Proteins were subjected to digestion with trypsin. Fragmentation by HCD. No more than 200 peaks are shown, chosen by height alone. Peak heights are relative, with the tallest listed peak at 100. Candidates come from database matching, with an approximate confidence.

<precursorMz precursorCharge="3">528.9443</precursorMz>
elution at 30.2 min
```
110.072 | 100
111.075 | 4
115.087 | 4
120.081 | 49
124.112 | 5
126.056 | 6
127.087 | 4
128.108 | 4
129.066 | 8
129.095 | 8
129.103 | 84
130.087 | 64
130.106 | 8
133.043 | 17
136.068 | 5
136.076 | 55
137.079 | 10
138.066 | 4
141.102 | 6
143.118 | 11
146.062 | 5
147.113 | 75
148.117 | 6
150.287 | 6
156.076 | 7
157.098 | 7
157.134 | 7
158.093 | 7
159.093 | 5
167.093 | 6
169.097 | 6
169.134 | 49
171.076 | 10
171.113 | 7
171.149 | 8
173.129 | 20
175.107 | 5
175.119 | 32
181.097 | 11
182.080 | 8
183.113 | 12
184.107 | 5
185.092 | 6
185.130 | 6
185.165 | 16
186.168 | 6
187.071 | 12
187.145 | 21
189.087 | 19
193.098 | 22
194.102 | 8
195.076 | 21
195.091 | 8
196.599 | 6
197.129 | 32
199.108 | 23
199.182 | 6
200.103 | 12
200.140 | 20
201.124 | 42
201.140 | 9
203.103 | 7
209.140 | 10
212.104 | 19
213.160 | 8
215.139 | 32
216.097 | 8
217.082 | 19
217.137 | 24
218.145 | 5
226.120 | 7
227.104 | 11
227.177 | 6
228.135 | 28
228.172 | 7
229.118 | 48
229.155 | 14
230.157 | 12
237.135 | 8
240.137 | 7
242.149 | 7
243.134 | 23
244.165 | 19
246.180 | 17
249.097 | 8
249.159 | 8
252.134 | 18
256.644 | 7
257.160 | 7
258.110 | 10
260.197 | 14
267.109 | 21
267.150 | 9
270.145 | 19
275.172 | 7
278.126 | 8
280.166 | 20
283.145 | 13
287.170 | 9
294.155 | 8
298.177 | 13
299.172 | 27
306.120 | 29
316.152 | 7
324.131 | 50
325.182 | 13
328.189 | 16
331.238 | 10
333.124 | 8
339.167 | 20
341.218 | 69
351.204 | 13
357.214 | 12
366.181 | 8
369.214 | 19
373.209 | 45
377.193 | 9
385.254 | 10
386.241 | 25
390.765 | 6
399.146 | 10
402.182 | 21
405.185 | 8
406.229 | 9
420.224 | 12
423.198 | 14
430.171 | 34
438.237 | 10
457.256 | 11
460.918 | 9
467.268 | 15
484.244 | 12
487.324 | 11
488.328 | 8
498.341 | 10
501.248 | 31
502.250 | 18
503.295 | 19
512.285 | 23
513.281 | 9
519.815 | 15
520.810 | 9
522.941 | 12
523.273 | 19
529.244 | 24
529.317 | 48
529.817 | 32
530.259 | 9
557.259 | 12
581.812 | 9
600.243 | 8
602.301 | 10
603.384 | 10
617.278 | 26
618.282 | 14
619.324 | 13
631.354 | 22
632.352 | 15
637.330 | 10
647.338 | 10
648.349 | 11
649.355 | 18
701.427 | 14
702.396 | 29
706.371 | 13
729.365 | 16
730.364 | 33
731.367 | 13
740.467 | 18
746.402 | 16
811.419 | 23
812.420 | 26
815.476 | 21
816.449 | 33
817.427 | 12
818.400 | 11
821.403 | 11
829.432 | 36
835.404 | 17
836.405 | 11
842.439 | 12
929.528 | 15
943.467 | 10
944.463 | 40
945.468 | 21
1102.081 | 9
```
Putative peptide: EGHVLTIEGHHEVK
How sure: 99%
PTMs: none
Formula: C69H109N21O22
Intensity explained: 23%
Stretches of unproven order: E1-G2, L5-T6, H11-E12
Interpreted peaks: [(110.072, "H immonium"), (111.075, "H immonium+i"), (129.103, "y1-H2O"), (130.087, "y1-NH3"), (130.106, "y1-H2O+i"), (147.113, "y1"), (148.117, "y1+i"), (187.071, "b2"), (212.104, "b4^2"), (228.172, "y2-H2O"), (229.155, "y2-NH3"), (246.180, "y2"), (256.644, "y4^2"), (294.155, "int. GHV"), (306.120, "b3-H2O"), (324.131, "b3"), (357.214, "y3-H2O"), (366.181, "int. HEV"), (405.185, "b4-H2O"), (423.198, "b4"), (512.285, "y4"), (522.941, "precursor-H2O^3"), (523.273, "precursor-NH3^3"), (581.812, "y10^2"), (619.324, "b6-H2O"), (631.354, "y11^2"), (637.330, "b6"), (649.355, "y5"), (706.371, "y6"), (835.404, "y7"), (836.405, "y7+i")]